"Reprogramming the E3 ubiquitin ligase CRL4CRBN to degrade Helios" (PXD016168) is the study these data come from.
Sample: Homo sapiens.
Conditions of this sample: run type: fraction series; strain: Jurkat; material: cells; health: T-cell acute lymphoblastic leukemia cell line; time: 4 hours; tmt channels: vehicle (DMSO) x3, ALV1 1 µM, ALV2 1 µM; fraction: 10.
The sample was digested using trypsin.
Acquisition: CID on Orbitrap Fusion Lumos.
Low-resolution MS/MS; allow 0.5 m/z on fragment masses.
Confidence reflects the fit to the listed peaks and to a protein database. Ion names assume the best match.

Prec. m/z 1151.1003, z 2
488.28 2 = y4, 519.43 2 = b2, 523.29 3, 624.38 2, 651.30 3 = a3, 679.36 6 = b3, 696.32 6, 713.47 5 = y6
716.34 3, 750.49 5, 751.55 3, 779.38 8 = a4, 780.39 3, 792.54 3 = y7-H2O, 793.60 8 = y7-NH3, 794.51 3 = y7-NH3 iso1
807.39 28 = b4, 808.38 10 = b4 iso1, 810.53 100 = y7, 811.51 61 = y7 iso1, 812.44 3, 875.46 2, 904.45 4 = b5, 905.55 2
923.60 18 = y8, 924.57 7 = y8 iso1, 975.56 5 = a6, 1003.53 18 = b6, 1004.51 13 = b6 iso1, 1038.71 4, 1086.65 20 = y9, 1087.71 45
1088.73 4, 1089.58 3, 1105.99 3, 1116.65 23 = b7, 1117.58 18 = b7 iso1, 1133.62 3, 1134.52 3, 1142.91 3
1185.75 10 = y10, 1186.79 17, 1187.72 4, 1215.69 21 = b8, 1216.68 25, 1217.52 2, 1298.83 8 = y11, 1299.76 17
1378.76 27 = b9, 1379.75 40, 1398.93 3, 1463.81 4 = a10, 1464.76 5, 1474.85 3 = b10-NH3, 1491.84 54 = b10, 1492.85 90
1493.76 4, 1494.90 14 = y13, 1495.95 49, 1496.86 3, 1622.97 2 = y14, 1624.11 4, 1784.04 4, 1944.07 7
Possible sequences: {"[TMT6plex]-EC[Carbamidomethyl]C[Carbamidomethyl]QPVLVYIPPQAELR": 0.99}
Calculated mass: 2300.1860 Da
Error: +0.0 ppm
Explained intensity: 58%
Cleavages seen: 11 of 16
Protein match: Acetyl-CoA carboxylase 1 (ACACA, Q13085)
Protein positions: 2073-2089
Stretches of unproven order: E1-C2, P12-Q13, A14-R17